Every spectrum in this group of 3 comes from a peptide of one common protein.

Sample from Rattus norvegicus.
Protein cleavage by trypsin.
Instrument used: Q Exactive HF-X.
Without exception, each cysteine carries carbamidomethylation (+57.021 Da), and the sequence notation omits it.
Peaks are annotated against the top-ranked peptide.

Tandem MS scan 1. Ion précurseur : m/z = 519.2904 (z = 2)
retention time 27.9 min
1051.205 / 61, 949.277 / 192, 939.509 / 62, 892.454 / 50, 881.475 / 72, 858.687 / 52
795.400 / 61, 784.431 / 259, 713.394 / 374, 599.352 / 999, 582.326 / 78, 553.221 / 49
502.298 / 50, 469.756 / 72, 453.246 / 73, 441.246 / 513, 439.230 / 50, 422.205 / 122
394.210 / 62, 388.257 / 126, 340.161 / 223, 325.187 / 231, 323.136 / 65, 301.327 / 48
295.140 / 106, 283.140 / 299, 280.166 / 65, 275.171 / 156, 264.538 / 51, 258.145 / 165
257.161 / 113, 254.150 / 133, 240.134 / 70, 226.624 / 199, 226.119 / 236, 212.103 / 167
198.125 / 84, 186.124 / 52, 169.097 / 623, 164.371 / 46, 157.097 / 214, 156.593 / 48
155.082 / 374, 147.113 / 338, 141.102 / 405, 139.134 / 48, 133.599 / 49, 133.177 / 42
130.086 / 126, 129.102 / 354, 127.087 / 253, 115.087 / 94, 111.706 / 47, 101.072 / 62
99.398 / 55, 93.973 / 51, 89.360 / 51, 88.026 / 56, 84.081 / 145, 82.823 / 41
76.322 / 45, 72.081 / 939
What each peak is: 599.35 is y5, 72.08 is imm V, 169.10 is internal PA, 441.25 is y8²⁺, 141.10 is internal PA-CO, 713.39 is y6, 155.08 is internal GP, 129.10 is a2, 147.11 is y1, 283.14 is internal PAN, 784.43 is y7, 127.09 is internal GP-CO, 226.12 is internal GPA, 325.19 is b4, 340.16 is internal GPAN, 157.10 is b2, 212.10 is internal NP, 258.15 is y2-NH3, 275.17 is y2, 84.08 is imm K-NH3, 254.15 is b3, 388.26 is y3, 130.09 is y1-NH3, 422.21 is b5-NH3, 257.16 is y2-H2O, 582.33 is y5-NH3, 453.25 is internal PNLQ, 469.76 is y9²⁺, 101.07 is imm Q, 502.30 is y4, 439.23 is b5
Candidate peptides:
#1 VGPANPNLQK [99%]

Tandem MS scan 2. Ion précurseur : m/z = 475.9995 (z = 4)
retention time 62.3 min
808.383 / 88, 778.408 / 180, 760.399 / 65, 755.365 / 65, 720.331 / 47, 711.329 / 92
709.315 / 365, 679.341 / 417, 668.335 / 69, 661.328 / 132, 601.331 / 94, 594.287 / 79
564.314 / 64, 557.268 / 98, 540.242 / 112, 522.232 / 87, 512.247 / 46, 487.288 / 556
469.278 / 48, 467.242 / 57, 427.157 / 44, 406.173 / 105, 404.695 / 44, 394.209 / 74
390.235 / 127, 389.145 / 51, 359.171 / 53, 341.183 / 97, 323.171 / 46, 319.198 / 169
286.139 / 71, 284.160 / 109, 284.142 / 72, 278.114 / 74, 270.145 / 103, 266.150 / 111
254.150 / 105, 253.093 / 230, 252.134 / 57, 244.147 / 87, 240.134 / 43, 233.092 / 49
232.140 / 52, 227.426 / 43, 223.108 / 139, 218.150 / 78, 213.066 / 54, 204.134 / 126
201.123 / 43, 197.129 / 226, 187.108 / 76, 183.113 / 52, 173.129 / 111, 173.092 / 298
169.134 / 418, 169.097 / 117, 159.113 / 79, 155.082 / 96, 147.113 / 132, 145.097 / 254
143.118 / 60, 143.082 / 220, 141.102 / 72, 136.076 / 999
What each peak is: 136.08 is imm Y, 487.29 is y5, 253.09 is b2, 319.20 is y3, 147.11 is y1, 390.24 is y4, 540.24 is b5, 266.15 is internal PVS-H2O, 284.16 is internal PVS, 270.15 is internal PAT, 341.18 is internal PATA, 601.33 is y6, 244.15 is y5²⁺, 522.23 is b5-H2O, 218.15 is y2, 187.11 is y4-NH3²⁺, 668.34 is b6, 252.13 is internal PAT-H2O, 467.24 is b9-H2O²⁺, 469.28 is y5-H2O, 512.25 is a5, 427.16 is b4, 201.12 is y2-NH3
Candidate peptides:
#1 HDSSLKPVSVSYNPATAK [99%]

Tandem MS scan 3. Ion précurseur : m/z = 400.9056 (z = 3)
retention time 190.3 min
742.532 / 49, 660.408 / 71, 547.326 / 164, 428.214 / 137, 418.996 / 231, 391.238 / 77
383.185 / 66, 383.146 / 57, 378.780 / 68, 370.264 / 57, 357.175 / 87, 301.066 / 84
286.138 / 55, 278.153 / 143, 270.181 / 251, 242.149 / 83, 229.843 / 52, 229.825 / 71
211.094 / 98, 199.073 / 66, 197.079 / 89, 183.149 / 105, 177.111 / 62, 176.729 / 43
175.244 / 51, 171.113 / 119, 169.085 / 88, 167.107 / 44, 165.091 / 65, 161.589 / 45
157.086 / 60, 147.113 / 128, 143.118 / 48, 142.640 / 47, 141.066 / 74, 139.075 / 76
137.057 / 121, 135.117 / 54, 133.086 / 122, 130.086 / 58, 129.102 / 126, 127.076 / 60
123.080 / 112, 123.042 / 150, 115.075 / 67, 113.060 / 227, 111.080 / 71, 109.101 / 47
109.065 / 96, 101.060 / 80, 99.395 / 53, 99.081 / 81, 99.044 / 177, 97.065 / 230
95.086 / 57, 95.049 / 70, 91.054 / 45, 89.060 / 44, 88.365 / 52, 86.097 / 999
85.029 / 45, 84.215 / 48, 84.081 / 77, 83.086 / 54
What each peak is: 86.10 is imm L/I, 270.18 is internal IGV, 547.33 is y5, 278.15 is y2, 428.21 is b5, 147.11 is y1, 129.10 is y1-H2O, 357.18 is b4, 242.15 is internal GLA, 391.24 is y3, 84.08 is imm K-NH3, 660.41 is y6, 130.09 is y1-NH3, 286.14 is internal DGL
Candidate peptides:
#1 ADGLAIIGVLMK [99%]

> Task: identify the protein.
Carbonic anhydrase 1 (Ca1, B0BNN3).

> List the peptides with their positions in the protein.
HDSSLKPVSVSYNPATAK (41-58), ADGLAIIGVLMK (139-150), VGPANPNLQK (151-160).

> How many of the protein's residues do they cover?
40 of the 261 residues, or 15%.